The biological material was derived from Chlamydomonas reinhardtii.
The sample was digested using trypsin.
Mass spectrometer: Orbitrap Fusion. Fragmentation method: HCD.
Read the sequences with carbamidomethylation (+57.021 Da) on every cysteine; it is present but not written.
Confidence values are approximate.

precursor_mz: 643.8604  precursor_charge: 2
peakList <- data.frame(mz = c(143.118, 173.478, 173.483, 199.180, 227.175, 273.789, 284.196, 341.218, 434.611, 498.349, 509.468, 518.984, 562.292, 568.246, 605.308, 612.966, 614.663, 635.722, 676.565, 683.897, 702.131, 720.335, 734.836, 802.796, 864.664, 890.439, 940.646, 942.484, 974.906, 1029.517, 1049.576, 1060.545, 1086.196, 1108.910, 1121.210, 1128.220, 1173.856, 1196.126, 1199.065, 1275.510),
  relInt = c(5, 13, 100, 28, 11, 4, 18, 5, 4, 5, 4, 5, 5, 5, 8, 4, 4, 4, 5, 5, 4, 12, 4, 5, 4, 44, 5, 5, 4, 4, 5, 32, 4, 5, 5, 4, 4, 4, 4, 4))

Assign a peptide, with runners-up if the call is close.
1. ILGIGIDEMVAR	0.99

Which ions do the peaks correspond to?
890.44 -> y(8), 1060.55 -> y(10), 199.18 -> a(2), 284.20 -> b(3), 720.34 -> y(6), 227.18 -> b(2), 605.31 -> y(5), 341.22 -> internal LGIG